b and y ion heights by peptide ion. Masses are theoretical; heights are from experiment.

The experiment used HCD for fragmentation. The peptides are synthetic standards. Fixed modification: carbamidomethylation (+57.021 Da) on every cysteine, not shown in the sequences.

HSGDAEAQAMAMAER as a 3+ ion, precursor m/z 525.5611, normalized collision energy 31
175.1190;25 y1
225.0982;5 b2
253.6232;2 y4++
299.1168;11 b6++
304.1616;6 y2
334.6353;43 b7++
354.6620;4 y6++
375.1987;25 y3
397.1466;7 b4
398.6646;19 b8++
434.1832;25 b9++
468.1837;29 b5
499.7035;2 b10++
506.2391;51 y4
535.2220;2 b11++
577.2762;94 y5
597.2263;100 b6
668.2634;38 b7
708.3168;70 y6
779.3539;62 y7
796.3220;23 b8
867.3591;25 b9
907.4124;7 y8
978.4495;1 y9
998.3996;2 b10
1069.4368;2 b11

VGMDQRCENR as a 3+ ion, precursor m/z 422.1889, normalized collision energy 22
157.0972;4 b2
175.1190;1 y1
288.1376;1 b3
289.1619;1 y2
403.1646;2 b4
431.7010;14 y6++
489.2145;9 y7++
554.7347;23 y8++
583.2455;100 y9++

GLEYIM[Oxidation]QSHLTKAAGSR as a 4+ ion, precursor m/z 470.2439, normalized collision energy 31
171.1128;48 b2
175.1190;15 y1
262.1510;2 y2
295.1745;7 y6++
300.1554;8 b3
319.1725;13 y3
345.6983;3 y7++
390.2096;26 y4
402.2403;7 y8++
434.8910;17 y12+++
461.2467;45 y5
470.7698;100 y9++
472.5856;18 y13+++
514.2858;28 y10++
526.9401;11 y14+++
578.3151;26 y11++
589.3416;18 y6
651.8328;80 y12++
690.3893;38 y7
708.3748;22 y13++
709.3608;9 b12++
803.4734;14 y8
940.5323;8 y9
1027.5643;7 y10

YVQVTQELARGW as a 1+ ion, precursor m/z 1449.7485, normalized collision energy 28
391.1976;24 b3
418.2197;11 y3
489.2568;7 y4
490.2660;20 b4
591.3137;14 b5
602.3409;75 y5
719.3723;7 b6
731.3835;9 y6
848.4149;36 b7
859.4421;11 y7
960.4897;11 y8
961.4989;29 b8
1032.5360;23 b9
1059.5582;10 y9
1188.6372;100 b10
1245.6586;25 b11